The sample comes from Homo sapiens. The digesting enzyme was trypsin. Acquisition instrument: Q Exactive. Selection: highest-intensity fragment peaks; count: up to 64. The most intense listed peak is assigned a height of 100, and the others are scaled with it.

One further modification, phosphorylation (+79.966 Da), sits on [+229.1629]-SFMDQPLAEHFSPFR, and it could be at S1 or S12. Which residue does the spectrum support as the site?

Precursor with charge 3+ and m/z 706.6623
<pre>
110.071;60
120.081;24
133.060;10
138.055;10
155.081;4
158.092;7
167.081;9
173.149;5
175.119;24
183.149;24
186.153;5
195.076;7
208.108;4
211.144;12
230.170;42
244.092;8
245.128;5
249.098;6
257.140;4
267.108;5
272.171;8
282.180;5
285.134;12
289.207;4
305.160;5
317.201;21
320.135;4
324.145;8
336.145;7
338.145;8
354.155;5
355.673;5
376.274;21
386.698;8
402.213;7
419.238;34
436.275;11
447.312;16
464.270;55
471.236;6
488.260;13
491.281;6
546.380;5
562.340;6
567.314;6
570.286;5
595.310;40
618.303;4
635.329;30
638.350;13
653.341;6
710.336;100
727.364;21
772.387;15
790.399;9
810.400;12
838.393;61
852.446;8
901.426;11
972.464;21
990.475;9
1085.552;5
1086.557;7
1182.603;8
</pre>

The fragment evidence, b2 at 464.270, b4 at 710.336 and b5 at 838.393, agrees with S12 but not with S1. The site is S12, and the peptide is written [+229.1629]-SFMDQPLAEHFS[+79.9663]PFR.

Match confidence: 0.99
Interpreted peaks: 710.34 (b4) | 838.39 (b5) | 110.07 (Imm-H) | 464.27 (b2) | 230.17 (tag ion) | 595.31 (b3) | 419.24 (y3) | 635.33 (y5-98) | 120.08 (Imm-F) | 175.12 (y1) | 183.15 (PL-28 internal) | 972.46 (y8-98) | 317.20 (b1) | 772.39 (y6-98) | 488.26 (y4-98) | 810.40 (a5) | 211.14 (PL internal) | 285.13 (HF internal) | 901.43 (y7-98) | 436.28 (a2) | 244.09 (DQ internal) | 1182.60 (y10-98) | 338.15 (AEH internal) | 386.70 (y6-98(2+)) | 158.09 (y1-17) | 402.21 (y3-17) | 567.31 (a3) | 249.10 (EH-18 internal) | 282.18 (PLA internal) | 305.16 (y2-17) | 1085.55 (y9-98) | 267.11 (EH internal) | 245.13 (PF internal) | 257.14 (HF-28 internal) | 320.14 (AEH-18 internal) | 289.21 (a1)